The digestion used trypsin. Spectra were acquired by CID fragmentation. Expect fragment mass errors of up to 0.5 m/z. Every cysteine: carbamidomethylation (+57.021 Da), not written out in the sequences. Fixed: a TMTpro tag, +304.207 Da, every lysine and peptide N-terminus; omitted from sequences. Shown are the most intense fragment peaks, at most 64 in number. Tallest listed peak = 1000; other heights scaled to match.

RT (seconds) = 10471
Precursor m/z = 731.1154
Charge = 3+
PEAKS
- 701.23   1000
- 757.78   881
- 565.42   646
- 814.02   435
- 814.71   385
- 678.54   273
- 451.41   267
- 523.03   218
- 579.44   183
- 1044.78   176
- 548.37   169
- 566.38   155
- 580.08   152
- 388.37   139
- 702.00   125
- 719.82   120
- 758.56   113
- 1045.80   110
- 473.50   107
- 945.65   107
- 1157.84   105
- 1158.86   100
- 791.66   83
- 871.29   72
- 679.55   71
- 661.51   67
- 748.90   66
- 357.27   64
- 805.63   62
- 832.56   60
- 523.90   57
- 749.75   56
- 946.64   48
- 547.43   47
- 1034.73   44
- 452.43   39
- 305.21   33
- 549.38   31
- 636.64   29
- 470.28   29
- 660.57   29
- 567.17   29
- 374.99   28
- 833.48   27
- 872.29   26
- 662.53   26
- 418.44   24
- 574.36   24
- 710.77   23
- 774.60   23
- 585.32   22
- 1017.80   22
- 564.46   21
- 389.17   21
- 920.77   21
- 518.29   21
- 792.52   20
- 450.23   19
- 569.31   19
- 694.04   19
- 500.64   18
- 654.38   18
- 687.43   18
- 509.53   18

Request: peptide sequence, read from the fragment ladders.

The precursor at m/z 731.1154 with charge 3+ has a neutral mass of 2190.324 Da.

Reading the y ions from the C-terminus, with water plus a proton (19.018) as the start:
y1 451.41: +432.39 = K(+304.21)
y2 565.42: +114.01 = N
y3 678.54: +113.12 = L/I
y4 791.66: +113.12 = L/I
y5 920.77: +129.11 = E
y6 1034.73: +113.96 = N
Step from the final y ion to the whole peptide (MH+): 1156.60 = a gap, not read here

With a proton (1.007) as the starting point, the b ladder from the N-terminus reads:
b1 418.44: +417.43 = L/I with the terminal +304.21
b(n) 832.56: +414.12 = a gap, not read here
b(n) 945.65: +113.09 = L/I
b(n) 1044.78: +99.13 = V
b(n) 1157.84: +113.06 = L/I

That gives L[gap 414.12]LVLNELLNK; these steps do not settle the rest. Mass does not tell L from I, so L stands for either.

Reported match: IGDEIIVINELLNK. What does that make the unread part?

Gap 414.12 -> GDEI (414.175)
Peptide mass: 2190.312 Da (calculated).

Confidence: 99%
Peak labels:
  418.44 b1
  451.41 y1
  452.43 y1+i
  473.50 b6^2
  523.03 b7^2
  547.43 y2-H2O
  548.37 y2-NH3
  549.38 y2-NH3+i
  565.42 y2
  566.38 y2+i
  574.36 y7^2
  579.44 b8^2
  636.64 b9^2
  660.57 y3-H2O
  661.51 y3-NH3
  662.53 y3-NH3+i
  678.54 y3
  679.55 y3+i
  701.23 b10^2
  757.78 b11^2
  774.60 y4-NH3
  791.66 y4
  792.52 y4+i
  814.02 b12^2
  832.56 b5
  833.48 b5+i
  871.29 b13^2
  920.77 y5
  945.65 b6
  946.64 b6+i
  1034.73 y6
  1044.78 b7
  1045.80 b7+i
  1157.84 b8